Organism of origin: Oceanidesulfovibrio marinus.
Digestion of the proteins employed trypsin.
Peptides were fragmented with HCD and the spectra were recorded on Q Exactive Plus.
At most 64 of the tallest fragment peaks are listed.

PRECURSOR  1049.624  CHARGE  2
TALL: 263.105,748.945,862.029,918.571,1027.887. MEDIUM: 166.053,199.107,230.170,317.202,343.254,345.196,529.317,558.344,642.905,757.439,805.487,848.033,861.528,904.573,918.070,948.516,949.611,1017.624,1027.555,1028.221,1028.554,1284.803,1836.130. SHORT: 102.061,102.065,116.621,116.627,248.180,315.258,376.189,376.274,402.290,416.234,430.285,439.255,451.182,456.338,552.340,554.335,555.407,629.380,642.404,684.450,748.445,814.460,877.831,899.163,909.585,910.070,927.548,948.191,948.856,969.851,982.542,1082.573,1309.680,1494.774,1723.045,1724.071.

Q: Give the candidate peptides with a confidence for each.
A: [+229.1629]-SIQAQGIK[+229.1629]PDLLIPM[+15.9949] - 90%; or [+229.1629]-SIQAQGIK[+229.1629]PDLLIP[+15.9949]M - 5%
Too few site-determining ions to place the modification firmly.

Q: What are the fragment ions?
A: 166.05 y1, 263.11 y2, 376.19 y3, 317.20 b1, 430.29 b2, 558.34 b3, 629.38 b4, 757.44 b5, 814.46 b6, 927.55 b7, 1284.80 b8, 642.91 b8++, 748.95 b10++, 805.49 b11++, 1723.05 b12, 862.03 b12++, 1836.13 b13, 918.57 b13++, 199.11 y2-CH4SO, 402.29 a2, 1017.62 precursor-CH4SO++, 439.26 int. PDLL, 552.34 int. PDLLI, 230.17 intact tag

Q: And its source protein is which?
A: S41 family peptidase (E8L03_06145, A0ABX6NFZ7), residues 341 to 355; the same sequence is also encoded elsewhere (other genes: 1).

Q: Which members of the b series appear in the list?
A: b1, b2, b3, b4, b5, b6, b7, b8, b10, b11, b12 and b13.